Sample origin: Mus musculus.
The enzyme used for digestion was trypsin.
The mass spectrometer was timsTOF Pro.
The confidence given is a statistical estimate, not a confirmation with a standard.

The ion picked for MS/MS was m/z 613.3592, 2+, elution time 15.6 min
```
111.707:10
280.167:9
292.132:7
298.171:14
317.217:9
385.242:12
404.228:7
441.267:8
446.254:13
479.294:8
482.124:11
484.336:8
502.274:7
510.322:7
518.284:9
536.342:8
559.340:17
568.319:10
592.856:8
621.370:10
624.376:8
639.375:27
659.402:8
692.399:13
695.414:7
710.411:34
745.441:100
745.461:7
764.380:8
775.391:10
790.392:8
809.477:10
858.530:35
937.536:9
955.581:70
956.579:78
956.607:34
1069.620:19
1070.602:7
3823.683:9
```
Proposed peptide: [Carbamidomethyl]-VNPLSVLEAVK 0.90
Modified residues: carbamidomethylation on the N-terminus | Elemental formula: C55H96N14O17 | Share of listed intensity explained: 51% | From protein: Peroxiredoxin-like 2A (Prxl2a, Q9CYH2) | Residues: 196-206 | Taxon: Mus musculus | Observed mass: 1224.704 Da | Stretches of unproven order: A9-K11
Peak annotations:
m/z 317.217: y3 +AVK
m/z 446.254: y4 +E
m/z 559.340: y5 +L
m/z 745.441: y7 +SV
m/z 858.530: y8 +L
m/z 955.581: y9 +P
m/z 1069.620: y10 +N
m/z 568.319: b5
m/z 956.579: y9 M+1